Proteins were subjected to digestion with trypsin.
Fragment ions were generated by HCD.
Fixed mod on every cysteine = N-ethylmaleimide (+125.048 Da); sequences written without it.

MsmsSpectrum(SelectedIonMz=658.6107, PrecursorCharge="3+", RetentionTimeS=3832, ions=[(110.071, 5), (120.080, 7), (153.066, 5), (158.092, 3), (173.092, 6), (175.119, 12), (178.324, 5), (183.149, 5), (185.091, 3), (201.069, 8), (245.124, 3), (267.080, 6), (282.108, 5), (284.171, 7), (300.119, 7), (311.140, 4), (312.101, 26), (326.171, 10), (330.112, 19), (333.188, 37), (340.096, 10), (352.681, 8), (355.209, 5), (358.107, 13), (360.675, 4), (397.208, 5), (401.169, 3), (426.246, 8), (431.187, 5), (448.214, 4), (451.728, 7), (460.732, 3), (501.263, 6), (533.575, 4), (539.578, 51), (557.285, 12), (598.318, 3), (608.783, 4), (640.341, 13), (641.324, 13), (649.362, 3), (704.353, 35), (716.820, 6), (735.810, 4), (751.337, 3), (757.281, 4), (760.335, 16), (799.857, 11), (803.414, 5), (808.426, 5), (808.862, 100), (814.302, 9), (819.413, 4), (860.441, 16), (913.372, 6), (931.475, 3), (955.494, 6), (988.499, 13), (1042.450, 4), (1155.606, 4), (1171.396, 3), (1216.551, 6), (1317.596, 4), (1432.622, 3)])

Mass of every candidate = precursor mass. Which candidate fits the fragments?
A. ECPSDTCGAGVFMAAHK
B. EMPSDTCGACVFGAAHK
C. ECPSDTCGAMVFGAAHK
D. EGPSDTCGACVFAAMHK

Answer: A
Matched b and y ions by option: 19 for A, 3 for B, 14 for C and 6 for D.

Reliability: 0.99
Marked peaks: 110.071 imm H, 120.080 imm F, 185.091 internal PS, 282.108 internal PSD-H2O, 284.171 y2, 300.119 internal PSD, 330.112 a2, 340.096 b2-H2O, 352.681 y6++, 355.209 y3, 358.107 b2, 401.169 internal PSDT, 426.246 y4, 539.578 y15+++, 557.285 y5, 608.783 y11++, 704.353 y6, 716.820 y13++, 751.337 y14-H2O++, 760.335 y14++, 799.857 y15-H2O++, 803.414 y7, 808.862 y15++, 860.441 y8, 931.475 y9, 988.499 y10, 1171.396 b10, 1216.551 y11, 1317.596 y12, 1432.622 y13